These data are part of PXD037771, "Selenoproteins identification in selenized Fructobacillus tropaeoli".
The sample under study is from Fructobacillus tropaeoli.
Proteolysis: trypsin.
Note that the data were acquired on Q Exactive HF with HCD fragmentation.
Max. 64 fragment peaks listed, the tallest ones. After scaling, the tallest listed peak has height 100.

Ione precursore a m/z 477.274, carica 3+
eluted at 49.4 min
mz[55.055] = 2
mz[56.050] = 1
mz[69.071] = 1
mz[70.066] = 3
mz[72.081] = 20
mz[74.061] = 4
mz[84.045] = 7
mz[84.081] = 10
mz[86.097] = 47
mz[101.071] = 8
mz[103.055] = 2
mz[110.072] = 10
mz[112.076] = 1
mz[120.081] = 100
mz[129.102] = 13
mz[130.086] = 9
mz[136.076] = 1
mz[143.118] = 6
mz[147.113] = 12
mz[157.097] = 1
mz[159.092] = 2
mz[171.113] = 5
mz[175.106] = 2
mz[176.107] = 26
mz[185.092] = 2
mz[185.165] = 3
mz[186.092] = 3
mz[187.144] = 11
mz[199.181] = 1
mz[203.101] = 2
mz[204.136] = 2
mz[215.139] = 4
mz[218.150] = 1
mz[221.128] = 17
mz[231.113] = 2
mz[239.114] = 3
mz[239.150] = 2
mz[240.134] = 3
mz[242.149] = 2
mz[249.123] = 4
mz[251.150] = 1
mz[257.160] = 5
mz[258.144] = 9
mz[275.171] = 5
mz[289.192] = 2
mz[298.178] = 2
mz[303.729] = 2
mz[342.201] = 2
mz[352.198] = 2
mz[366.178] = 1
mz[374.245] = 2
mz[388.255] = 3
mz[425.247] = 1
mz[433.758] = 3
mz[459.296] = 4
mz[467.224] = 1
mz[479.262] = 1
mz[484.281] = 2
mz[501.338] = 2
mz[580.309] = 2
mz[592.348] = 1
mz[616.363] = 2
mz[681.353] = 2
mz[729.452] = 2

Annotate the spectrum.
y1 (147.113), y1++ (74.061), y2 (275.171), y3 (388.255), y4 (501.338), y5 (616.363), y6 (729.452), y7++ (433.758), y8++ (484.281), b2 (249.123), y1-H2O (129.102), y1-NH3 (130.086), y2-H2O (257.160), y2-NH3 (258.144), y7-NH3++ (425.247), b2-H2O (231.113), a2 (221.128), internal TT-CO (175.106), internal TT-H2O (185.092), internal TL-CO (187.144), internal TT (203.101), internal TL (215.139), internal TH (239.114), internal IQ (242.149), internal HL (251.150), internal LDI (342.201), internal LTH (352.198), internal HLD (366.178), internal THLD (467.224), internal HLDI (479.262), imm Q-NH3 (84.045), imm K-NH3 (84.081), imm L/I (86.097), imm Q (101.071), imm H (110.072), imm F (120.081)

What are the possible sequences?
FTTLTHLDIIQK - 0.99

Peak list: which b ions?
b2.